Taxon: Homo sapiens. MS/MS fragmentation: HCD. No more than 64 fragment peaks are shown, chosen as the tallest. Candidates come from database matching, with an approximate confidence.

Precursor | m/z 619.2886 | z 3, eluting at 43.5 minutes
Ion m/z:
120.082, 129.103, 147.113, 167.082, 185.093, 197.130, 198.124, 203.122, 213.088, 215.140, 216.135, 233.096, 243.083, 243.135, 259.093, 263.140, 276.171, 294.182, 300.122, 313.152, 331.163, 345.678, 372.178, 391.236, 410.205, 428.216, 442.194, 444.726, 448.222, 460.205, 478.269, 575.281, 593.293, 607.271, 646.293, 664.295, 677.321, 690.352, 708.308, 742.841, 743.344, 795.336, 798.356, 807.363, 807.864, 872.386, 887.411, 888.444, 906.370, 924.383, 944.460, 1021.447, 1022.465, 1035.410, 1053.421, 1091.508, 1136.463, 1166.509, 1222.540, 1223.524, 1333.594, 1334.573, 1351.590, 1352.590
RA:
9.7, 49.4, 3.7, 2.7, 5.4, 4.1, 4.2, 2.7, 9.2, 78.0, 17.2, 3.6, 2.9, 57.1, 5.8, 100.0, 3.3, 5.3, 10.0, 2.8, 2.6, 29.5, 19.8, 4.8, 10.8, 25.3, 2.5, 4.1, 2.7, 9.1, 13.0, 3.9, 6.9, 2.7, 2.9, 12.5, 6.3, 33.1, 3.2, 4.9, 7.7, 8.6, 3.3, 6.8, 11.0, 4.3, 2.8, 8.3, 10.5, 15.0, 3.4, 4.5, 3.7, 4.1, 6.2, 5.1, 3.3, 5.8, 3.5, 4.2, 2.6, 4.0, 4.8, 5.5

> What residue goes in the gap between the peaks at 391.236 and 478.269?
Difference 87.033, in line with serine (S) (residue mass 87.032).

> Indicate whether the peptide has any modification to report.
No modifications to list.

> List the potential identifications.
  LEEMGFKDTDPDSKPF (99%)

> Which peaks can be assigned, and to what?
120.082: imm(F) | 185.093: int DP-CO | 198.124: int SK-H2O | 213.088: int DP | 215.140: a2+ | 216.135: int SK | 243.135: b2+ | 259.093: int EE | 263.140: y2+ | 276.171: int FK | 300.122: int PDS | 313.152: int DSK-H2O | 331.163: int DSK | 345.678: y6++ | 372.178: b3+ | 391.236: y3+ | 428.216: int PDSK | 448.222: int GFKD | 460.205: int KDTD | 478.269: y4+ | 575.281: y10++ | 593.293: y5+ | 677.321: y12++ | 690.352: y6+ | 742.841: y13++ | 743.344: y13++ isotope | 798.356: y14-H2O++ | 807.363: y14++ | 807.864: y14++ isotope | 1021.447: y9+ | 1166.509: b10+